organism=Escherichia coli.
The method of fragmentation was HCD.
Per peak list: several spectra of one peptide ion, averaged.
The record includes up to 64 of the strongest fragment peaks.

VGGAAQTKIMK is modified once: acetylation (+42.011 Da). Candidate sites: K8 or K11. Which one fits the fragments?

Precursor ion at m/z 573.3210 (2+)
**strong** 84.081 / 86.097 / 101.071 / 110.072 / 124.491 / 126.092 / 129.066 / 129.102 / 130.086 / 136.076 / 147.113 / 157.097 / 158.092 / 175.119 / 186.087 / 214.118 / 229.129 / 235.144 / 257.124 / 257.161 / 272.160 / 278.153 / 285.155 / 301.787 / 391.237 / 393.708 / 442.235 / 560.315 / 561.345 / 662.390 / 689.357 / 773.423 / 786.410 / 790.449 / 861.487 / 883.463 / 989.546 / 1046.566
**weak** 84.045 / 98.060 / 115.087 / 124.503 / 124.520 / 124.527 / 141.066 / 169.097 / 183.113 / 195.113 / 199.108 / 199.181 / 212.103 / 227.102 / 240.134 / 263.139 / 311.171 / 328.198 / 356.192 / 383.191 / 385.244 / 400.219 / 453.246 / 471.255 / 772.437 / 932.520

A fit to y1 at 147.113, y2 at 278.153 and y3 at 391.237 is obtained with K8 and not with K11. The modification is assigned to K8: VGGAAQTK[Acetyl]IMK.

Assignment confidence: 99%
Assigned peaks: 84.045 -> imm(Q-17), 84.081 -> imm(K-17), 86.097 -> imm(L/I), 101.071 -> imm(Q), 126.092 -> imm(K(ac)-17), 129.102 -> a2, 130.086 -> y1-17, 147.113 -> y1, 157.097 -> b2, 186.087 -> internal-GGA, 214.118 -> b3, 257.124 -> internal-GGAA, 257.161 -> a4, 278.153 -> y2, 285.155 -> b4, 328.198 -> a5, 356.192 -> b5, 385.244 -> internal-TK[Acetyl]I, 391.237 -> y3, 400.219 -> internal-QTK[Acetyl], 471.255 -> internal-AQTK[Acetyl], 561.345 -> y4, 662.390 -> y5, 772.437 -> y6-18, 773.423 -> y6-17, 790.449 -> y6, 861.487 -> y7, 932.520 -> y8, 989.546 -> y9, 1046.566 -> y10